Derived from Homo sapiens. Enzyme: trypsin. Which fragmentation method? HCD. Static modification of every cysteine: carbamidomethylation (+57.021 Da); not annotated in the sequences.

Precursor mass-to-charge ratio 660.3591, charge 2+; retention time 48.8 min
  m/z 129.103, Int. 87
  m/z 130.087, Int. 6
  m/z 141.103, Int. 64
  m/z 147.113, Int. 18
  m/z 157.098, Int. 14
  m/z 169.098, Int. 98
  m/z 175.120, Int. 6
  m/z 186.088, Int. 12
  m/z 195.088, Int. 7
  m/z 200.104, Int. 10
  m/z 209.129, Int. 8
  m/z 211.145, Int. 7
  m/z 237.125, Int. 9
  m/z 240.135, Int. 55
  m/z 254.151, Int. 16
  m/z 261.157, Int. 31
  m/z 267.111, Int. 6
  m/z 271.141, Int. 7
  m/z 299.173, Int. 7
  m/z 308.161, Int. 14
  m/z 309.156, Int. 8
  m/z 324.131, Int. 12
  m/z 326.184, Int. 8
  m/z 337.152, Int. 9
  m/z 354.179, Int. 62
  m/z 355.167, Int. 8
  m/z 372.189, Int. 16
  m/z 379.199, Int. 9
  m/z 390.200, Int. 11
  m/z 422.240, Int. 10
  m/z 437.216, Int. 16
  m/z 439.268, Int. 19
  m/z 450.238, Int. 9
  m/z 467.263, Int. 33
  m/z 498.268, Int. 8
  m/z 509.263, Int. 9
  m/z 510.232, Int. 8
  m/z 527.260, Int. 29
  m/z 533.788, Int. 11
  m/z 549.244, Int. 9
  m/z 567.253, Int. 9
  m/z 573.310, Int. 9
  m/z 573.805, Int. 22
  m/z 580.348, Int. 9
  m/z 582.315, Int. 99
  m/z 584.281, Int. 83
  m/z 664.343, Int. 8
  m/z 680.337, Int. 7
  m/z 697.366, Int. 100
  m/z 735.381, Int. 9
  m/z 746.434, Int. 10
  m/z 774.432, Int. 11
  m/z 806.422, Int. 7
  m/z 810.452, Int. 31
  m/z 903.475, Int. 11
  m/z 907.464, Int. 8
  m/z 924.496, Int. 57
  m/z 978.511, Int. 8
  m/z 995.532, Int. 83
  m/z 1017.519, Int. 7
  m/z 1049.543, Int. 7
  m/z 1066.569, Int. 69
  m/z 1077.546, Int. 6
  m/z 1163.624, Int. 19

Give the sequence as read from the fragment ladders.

The precursor has m/z 660.3591 and charge 2+, which gives a neutral mass of 1318.704 Da.

y ions read from the C-terminal end; the starting point is water plus a proton (19.018):
y1 147.113: +128.095 = K
y2 261.157: +114.044 = N
y3 390.200: +129.043 = E
y4 527.260: +137.060 = H
y5 584.281: +57.021 = G
y6 697.366: +113.085 = L/I
y7 810.452: +113.086 = L/I
y8 924.496: +114.044 = N
y9 995.532: +71.036 = A
y10 1066.569: +71.037 = A
y11 1163.624: +97.055 = P
Spacing between the final y ion and MH+: 156.09 = a gap that may be R, or G + V (this step gives no order)

The b series goes from the N-terminus, and its starting value is a proton (1.007):
b? 157.098: +156.091 = a gap that may be R, or G + V (this step gives no order)
b? 254.151: +97.053 = P

Partial sequence: {156.091}PAANLLGHENK. Read L as L or I.

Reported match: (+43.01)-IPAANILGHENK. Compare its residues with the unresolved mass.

The gap of 156.091 is (+43.01)-I, calculated 156.090.
The peptide's calculated mass is 1318.699 Da.

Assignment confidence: 99%
Fragment ions: 129.103 -> a1 | 130.087 -> y1-NH3 | 141.103 -> int. PA-CO | 147.113 -> y1 | 157.098 -> b1 | 169.098 -> int. PA | 186.088 -> int. AN | 195.088 -> int. GH | 240.135 -> int. PAA | 254.151 -> b2 | 261.157 -> y2 | 267.111 -> int. HE | 299.173 -> int. ANI | 324.131 -> int. GHE | 354.179 -> int. PAAN | 372.189 -> y3-H2O | 390.200 -> y3 | 437.216 -> int. LGHE | 467.263 -> int. PAANI | 498.268 -> y9^2 | 510.232 -> y4-NH3 | 527.260 -> y4 | 533.788 -> y10^2 | 567.253 -> y5-NH3 | 573.310 -> y11-H2O^2 | 573.805 -> y11-NH3^2 | 580.348 -> int. PAANIL | 582.315 -> y11^2 | 584.281 -> y5 | 680.337 -> y6-NH3 | 697.366 -> y6 | 810.452 -> y7 | 907.464 -> y8-NH3 | 924.496 -> y8 | 978.511 -> y9-NH3 | 995.532 -> y9 | 1049.543 -> y10-NH3 | 1066.569 -> y10 | 1163.624 -> y11